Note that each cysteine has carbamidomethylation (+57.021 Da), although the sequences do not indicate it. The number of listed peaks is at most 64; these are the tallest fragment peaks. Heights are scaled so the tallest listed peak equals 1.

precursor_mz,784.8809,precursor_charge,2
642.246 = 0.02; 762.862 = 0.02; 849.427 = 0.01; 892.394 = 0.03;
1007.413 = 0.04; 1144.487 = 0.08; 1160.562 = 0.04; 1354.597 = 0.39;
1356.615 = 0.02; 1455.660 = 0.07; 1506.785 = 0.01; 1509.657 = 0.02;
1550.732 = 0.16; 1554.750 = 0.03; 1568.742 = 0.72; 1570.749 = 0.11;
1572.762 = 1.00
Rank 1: LTPIHDHIFCCR
Probability correct: 99%
Also possible: none found
Molecular formula: C68H105N21O18S2; Calculated mass: 1567.7388 Da; Precursor mass error: +5.4 ppm; Matched intensity: 48%; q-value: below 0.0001; Source protein: Proteasome subunit beta type-6 (Psmb6, Q60692); Protein positions: 67-78; Order not fixed by the main ion series: P3-I4, H7-I8, F9-R12
Peak annotations: 1568.742: parent, 1354.597: y10, 1144.487: y8, 1455.660: y11, 1007.413: y7, 892.394: y6, 642.246: y4

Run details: Origin (species): Mus musculus. Conditions of this sample: extract: BONCAT-labelled protein enrichment (DBCO beads). The protease here was trypsin. Acquisition instrument: timsTOF Pro.